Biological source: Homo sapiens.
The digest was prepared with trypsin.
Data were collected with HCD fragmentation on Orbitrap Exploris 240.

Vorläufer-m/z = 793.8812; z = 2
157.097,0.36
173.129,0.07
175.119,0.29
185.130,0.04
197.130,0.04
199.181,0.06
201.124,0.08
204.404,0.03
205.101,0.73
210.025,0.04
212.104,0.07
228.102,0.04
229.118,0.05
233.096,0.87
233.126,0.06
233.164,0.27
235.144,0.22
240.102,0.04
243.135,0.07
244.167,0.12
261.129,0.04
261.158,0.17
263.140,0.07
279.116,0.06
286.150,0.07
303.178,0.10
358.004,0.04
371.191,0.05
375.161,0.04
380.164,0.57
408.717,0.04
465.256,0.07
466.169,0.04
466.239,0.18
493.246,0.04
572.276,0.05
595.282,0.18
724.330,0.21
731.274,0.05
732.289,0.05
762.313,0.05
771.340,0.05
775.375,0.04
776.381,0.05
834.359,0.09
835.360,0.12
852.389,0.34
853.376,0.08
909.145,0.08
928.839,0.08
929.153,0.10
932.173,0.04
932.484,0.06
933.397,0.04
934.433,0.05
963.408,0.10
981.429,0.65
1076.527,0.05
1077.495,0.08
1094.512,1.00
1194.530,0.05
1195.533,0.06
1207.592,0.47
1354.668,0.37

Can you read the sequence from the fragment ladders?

Precursor neutral mass is 1585.748 Da (m/z 793.8812, charge state 2+).

The y ions, taken from the C-terminus, build up from water plus a proton (19.018):
y1 175.119: +156.101 = R
y2 303.178: +128.059 = Q
y3 466.239: +163.061 = Y
y4 595.282: +129.043 = E
y5 724.330: +129.048 = E
y6 852.389: +128.059 = Q
y7 981.429: +129.040 = E
y8 1094.512: +113.083 = L/I
y9 1207.592: +113.080 = L/I
y10 1354.668: +147.076 = F
Step from the final y ion to the whole peptide (MH+): 232.09 = a gap (could be M + T, in either order)

Start at 1.007 (a proton) and follow the b series from the N-terminus:
b2 233.096: +232.089 = a gap (could be M + T, in either order)
b3 380.164: +147.068 = F
b4 493.246: +113.082 = L/I

From these steps alone: (232.089 Da)FLLEQEEYQR. Read L as L or I.

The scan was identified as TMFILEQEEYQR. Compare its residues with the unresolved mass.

232.089: TM, 232.088 by calculation
Calculated mass 1585.745 Da; observed 1585.748 Da.

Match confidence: very high
Peaks accounted for:
ion	m/z
y8+	1094.51
b2+	233.10
a2+	205.10
y7+	981.43
b3+	380.16
y9+	1207.59
y10+	1354.67
y6+	852.39
y1+	175.12
FI-CO internal	233.16
y5+	724.33
y3+	466.24
y4+	595.28
FI internal	261.16
y6-NH3+	835.36
y7-H2O+	963.41
y2+	303.18
y8-NH3+	1077.50
y2-NH3+	286.15
a4+	465.26
LE internal	243.14
MF internal	279.12
LEQ internal	371.19
b4+	493.25